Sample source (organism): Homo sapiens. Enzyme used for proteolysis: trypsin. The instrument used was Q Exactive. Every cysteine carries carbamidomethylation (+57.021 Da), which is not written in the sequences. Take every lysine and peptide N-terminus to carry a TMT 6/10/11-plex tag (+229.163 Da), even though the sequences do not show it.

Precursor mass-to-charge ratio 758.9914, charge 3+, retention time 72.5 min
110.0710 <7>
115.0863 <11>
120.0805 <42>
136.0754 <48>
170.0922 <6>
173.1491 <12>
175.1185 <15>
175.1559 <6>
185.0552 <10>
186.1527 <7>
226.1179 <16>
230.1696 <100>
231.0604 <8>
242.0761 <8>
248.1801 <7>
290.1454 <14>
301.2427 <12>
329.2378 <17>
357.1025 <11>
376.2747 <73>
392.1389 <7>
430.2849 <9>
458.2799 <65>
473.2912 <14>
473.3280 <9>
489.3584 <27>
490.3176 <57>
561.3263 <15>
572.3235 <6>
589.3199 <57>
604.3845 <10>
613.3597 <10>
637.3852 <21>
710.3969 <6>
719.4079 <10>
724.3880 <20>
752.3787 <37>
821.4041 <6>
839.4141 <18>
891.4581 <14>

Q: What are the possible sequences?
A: VEMYSGS(+79.97)DDDDDFNK
Estimated probability: 95%

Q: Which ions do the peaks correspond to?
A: 120.0805 Imm-F, 136.0754 Imm-Y, 230.1696 tag ion, 231.0604 DD internal, 301.2427 a1, 329.2378 b1, 376.2747 y1, 430.2849 a2, 458.2799 b2, 473.2912 y2-17, 490.3176 y2, 561.3263 a3, 589.3199 b3, 637.3852 y3, 724.3880 a4, 752.3787 b4, 821.4041 b5-18, 839.4141 b5

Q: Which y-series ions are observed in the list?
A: y1, y2 and y3.